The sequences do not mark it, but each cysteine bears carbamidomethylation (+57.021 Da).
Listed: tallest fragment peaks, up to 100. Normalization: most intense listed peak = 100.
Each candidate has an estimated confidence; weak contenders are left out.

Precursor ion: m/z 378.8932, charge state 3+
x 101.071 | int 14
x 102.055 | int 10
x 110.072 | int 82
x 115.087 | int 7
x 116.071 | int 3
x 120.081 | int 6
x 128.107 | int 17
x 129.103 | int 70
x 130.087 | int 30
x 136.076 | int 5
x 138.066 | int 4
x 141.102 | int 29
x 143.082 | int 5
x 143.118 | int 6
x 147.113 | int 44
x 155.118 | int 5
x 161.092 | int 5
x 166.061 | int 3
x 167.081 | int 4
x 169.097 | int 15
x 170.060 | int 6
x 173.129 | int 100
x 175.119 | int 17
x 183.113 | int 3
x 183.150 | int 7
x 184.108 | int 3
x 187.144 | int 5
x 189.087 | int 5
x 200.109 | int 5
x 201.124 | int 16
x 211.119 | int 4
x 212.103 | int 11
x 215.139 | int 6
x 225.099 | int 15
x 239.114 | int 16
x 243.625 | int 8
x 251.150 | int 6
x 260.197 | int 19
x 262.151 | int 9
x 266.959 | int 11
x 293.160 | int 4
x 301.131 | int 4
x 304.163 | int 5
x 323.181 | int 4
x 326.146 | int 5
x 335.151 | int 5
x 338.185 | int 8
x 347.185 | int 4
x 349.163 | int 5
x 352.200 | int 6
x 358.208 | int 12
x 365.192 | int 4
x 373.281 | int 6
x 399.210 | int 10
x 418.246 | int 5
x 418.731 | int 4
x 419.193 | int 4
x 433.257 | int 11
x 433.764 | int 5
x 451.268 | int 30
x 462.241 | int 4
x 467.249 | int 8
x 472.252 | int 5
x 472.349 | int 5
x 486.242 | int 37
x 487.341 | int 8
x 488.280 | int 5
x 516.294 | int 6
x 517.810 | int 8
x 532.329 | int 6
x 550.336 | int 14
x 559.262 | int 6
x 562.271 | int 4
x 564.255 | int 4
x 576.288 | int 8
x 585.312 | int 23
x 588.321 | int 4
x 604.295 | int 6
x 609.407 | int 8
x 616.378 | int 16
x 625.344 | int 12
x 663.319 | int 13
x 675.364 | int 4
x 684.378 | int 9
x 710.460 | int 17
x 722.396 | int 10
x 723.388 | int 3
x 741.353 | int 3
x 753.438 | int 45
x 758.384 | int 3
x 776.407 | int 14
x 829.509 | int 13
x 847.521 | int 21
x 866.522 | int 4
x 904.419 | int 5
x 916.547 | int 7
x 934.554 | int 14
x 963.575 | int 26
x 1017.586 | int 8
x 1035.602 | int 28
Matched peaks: [(110.072, "H immonium"), (129.103, "y1-H2O"), (130.087, "y1-NH3"), (147.113, "y1"), (173.129, "a2"), (183.113, "b2-H2O"), (187.144, "y3^2+"), (201.124, "b2"), (260.197, "y2"), (326.146, "int(TSH)"), (338.185, "int(THV)"), (373.281, "y3"), (451.268, "int(THVL)"), (472.349, "y4"), (609.407, "y5"), (663.319, "b6"), (710.460, "y6"), (829.509, "y7-H2O"), (847.521, "y7"), (916.547, "y8-H2O"), (934.554, "y8"), (1017.586, "y9-H2O"), (1035.602, "y9")]
Proposed sequence: VTSHTHVLLK (almost certain)
Mods: none
Formula: C51H87N15O14
Monoisotopic mass: 1133.6557 Da
Mass error: +1.8 ppm
Intensity explained: 45%
Bond coverage: 9 of 9
Order not fixed by the main ion series: none

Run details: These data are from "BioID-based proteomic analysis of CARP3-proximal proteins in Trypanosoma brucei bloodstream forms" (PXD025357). The sample derives from Trypanosoma brucei. Recorded for this sample: material: cells; time: bloodstream form. The proteins had been digested by trypsin. Mass spectrometer used: Q Exactive. Where isotope peaks gave a fragment's charge, it was converted to its singly charged m/z.